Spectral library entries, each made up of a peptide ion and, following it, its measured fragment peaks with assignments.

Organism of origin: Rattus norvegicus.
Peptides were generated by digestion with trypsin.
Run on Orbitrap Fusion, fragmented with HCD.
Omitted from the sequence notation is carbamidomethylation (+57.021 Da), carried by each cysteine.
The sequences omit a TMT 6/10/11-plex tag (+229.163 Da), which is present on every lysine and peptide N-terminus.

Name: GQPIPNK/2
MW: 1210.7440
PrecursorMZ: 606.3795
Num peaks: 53
173.15 1
176.16 1
183.15 4
186.15 1
188.16 2
212.10 1 int. PN
230.11 1
230.17 30 whole tag
230.18 2
259.20 4 a_1
287.19 18 b_1
294.19 3
304.22 6
313.24 1
339.20 1 int. QPI
376.28 15 y_1
387.26 26 a_2
415.25 50 b_2
429.25 4
430.24 5
432.26 3
433.25 3
454.28 2
468.31 2
473.29 2 y_2-NH3
484.31 1 a_3
490.32 6 y_2
512.30 14 b_3
569.36 2 y_3-H2O
570.35 3 y_3-NH3
580.37 2
587.37 100 y_3
597.39 26 a_4
597.87 6 precursor-NH3^2
608.36 1 b_4-NH3
625.39 32 b_4
640.38 1
700.46 6 y_4
780.48 1 y_5-NH3
797.51 23 y_5
836.48 3 b_6
837.47 2
854.49 2
907.56 1
908.54 3 y_6-NH3
982.59 3
1036.60 2
1037.60 2
1039.61 2
1053.63 10
1054.62 14
1056.64 8
1057.63 8
How sure: probable, 90%
Competing matches: GQPLPNK: unlikely, 5%

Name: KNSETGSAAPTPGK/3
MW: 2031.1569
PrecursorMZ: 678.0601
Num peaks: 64
171.11 9 int. PT-CO
175.12 3
181.10 4 int. PT-H2O
199.11 5 int. PT
200.53 3
223.13 3
230.17 28 whole tag
248.18 20
254.41 4
265.68 31 y_3^2
303.18 10
351.24 7 b_2^2
373.22 4
376.28 21 y_1
380.76 5
394.75 4 b_3^2
424.56 4
433.30 21 y_2
445.28 13
458.14 4
459.28 16 b_4^2
463.05 4
490.78 4
495.80 15
509.80 11 b_5^2
524.32 4
530.35 100 y_3
538.31 31 b_6^2
540.04 4
558.82 5
567.33 6
567.83 45
572.82 28 b_7-H2O^2
581.83 72 b_7^2
587.43 6 b_1
594.34 5
603.35 31
608.34 15 b_8-H2O^2
616.85 5
617.35 43 b_8^2
629.32 4
631.40 15 y_4
638.87 6
646.36 5
652.86 30 b_9^2
669.34 5
684.43 4
728.45 36 y_5
768.29 3
799.49 7 y_6
833.43 5
860.43 4
863.48 4
917.54 7 b_4
937.53 6
960.49 4
1134.65 8 a_7
1146.60 4
1161.64 6
1162.65 7 b_7
1205.69 6 a_8
1233.68 13 b_8
1304.72 9 b_9
1505.23 5
How sure: confident, 99%

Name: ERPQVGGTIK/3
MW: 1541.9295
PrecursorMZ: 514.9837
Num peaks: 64
173.15 6
175.12 13
176.16 6
186.15 7
188.16 11
218.15 10
219.15 6
226.12 11
230.17 100 whole tag
248.18 25
298.17 6 b_3-NH3^2
331.22 12 a_1
356.72 9
359.21 23 b_1
365.24 8
370.72 7 b_4^2
376.28 73 y_1
406.25 19
416.23 14
447.31 23
466.30 6
473.29 10
487.27 6
489.36 21 y_2
498.29 31 b_2-NH3
500.31 8
512.77 18
518.35 15
527.80 11 b_8^2
548.29 11
563.83 6
570.34 7
575.37 8
583.81 9
590.41 6 y_3
592.34 34
592.81 11
612.37 12 b_3
646.41 6
647.39 6
647.43 11 y_4
656.86 20
657.39 9
692.38 46
692.88 46
692.91 20
693.41 37
694.91 27
704.45 36 y_5
723.40 25 b_4-NH3
737.37 7
803.52 10 y_6
867.41 6
1025.54 6
1026.59 9 a_8
1028.63 6 y_8
1054.58 7 b_8
1139.67 12
1225.62 13
1227.62 15
1228.68 6
1229.62 6
1231.64 13
1233.64 8
How sure: confident, 99%

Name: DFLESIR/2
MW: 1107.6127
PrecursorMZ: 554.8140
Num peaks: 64
120.08 13 immonium F
156.11 7
158.09 24 y_1-NH3
173.13 24 int. SI-CO
175.12 86 y_1
181.06 4
186.15 4
199.07 4
201.12 5 int. SI
230.17 33 whole tag
233.16 9 int. FL-CO
243.13 4 int. LE
248.18 11
261.16 8 int. FL
271.18 14 y_2-NH3
273.21 13
288.20 11 y_2
312.16 6
334.14 4
343.25 8
345.20 56 b_1
357.22 4 y_3-H2O
358.21 10 y_3-NH3
375.24 48 y_3
376.28 7
390.20 4 int. FLE
430.29 4
442.32 6
458.28 7
459.22 5
464.27 19 a_2
487.25 5 y_4-NH3
492.27 71 b_2
504.28 10 y_4
534.35 8
539.81 6
545.81 12 precursor-H2O^2
570.38 5
577.36 16 a_3
605.35 70 b_3
617.36 13 y_5
673.37 9
706.40 19 a_4
732.36 10
734.39 100 b_4
746.42 4 y_6-H2O
764.43 95 y_6
774.42 6
775.42 6
793.43 20 a_5
802.41 13
803.41 47 b_5-H2O
821.42 73 b_5
862.43 4
879.46 19
888.50 4
906.51 7
915.50 4
916.50 8 b_6-H2O
933.47 7
936.48 8
950.49 51
953.50 36
954.50 45
How sure: confident, 99%

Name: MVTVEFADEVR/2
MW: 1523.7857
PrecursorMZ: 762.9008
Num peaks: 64
120.08 23 immonium F
142.10 5
158.09 16 y_1-NH3
173.13 8 int. VT-CO
175.12 56 y_1
183.11 7 int. VT-H2O
186.15 5
188.16 9
201.12 12 int. VT
217.08 4 int. DE-CO
229.12 6 int. VE
230.17 100 whole tag
245.08 9 int. DE
248.18 5
257.16 12 y_2-NH3
274.19 63 y_2
282.18 4
330.17 6 int. TVE
333.22 31 a_1
334.14 7 int. FAD
361.21 53 b_1
376.28 9
385.22 6 y_3-H2O
403.23 46 y_3
409.22 9
432.29 9 a_2
445.17 5
460.28 27 b_2
463.18 5 int. EFAD
501.23 6 y_4-NH3
517.30 6
518.26 5 y_4
543.32 10 b_3-H2O
545.31 4
561.33 36 b_3
589.29 4 y_5
632.40 6 a_4
642.39 8 b_4-H2O
646.36 6
647.36 4
660.40 27 b_4
674.36 14
724.36 9
736.36 17 y_6
787.44 7
789.44 53 b_5
806.36 38
858.34 4
865.41 7 y_7
919.44 7
929.38 5
936.51 13 b_6
964.47 8 y_8
1007.54 6 b_7
1015.55 9
1026.43 8
1065.52 17 y_9
1122.57 24 b_8
1164.59 19 y_10
1251.61 6 b_9
1295.63 8
1366.67 16
1367.67 22
1369.68 14
How sure: confident, 99%